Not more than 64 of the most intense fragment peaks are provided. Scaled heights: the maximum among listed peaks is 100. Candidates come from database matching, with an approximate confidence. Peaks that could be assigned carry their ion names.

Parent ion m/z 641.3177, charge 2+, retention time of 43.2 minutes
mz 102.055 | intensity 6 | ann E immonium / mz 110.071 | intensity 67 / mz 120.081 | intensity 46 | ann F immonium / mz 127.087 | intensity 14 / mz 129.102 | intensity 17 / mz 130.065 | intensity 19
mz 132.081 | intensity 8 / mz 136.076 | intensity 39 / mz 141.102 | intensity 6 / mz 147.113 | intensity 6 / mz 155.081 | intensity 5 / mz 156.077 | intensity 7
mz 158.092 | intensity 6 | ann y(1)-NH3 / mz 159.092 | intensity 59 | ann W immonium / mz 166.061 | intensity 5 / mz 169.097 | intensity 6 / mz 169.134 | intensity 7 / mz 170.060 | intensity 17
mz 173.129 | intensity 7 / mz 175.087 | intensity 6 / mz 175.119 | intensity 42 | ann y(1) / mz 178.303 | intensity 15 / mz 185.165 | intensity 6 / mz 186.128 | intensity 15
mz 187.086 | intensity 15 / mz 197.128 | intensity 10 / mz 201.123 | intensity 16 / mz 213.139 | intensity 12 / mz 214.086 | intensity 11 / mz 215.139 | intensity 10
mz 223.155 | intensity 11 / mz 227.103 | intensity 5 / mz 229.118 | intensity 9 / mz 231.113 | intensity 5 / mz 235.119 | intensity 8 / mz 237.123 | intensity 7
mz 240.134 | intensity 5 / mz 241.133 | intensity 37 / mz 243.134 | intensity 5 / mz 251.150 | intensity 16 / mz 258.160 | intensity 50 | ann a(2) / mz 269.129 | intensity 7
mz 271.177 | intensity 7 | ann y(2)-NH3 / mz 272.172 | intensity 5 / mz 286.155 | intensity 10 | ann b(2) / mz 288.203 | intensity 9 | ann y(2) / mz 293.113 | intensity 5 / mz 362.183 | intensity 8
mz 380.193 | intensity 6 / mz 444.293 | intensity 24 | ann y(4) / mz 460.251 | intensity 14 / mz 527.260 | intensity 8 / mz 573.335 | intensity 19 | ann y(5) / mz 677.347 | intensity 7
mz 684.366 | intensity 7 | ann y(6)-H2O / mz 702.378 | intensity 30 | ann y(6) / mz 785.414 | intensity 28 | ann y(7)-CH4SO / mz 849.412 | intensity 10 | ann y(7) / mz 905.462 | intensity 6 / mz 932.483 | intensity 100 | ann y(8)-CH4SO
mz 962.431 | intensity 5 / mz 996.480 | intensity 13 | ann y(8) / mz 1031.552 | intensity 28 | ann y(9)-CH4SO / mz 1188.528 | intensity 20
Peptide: WVFM(ox)EEGVLR (0.99)
Modified residues: oxidation on M4; Explained intensity: 48%; Bonds covered: 7 of 9; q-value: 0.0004; Precursor neutral mass: 1280.621 Da

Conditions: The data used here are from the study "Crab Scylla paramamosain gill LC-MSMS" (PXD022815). Origin (species): Scylla paramamosain. Peptides were produced with trypsin as the protease. Spectra from Orbitrap Fusion Lumos, fragmentation method HCD.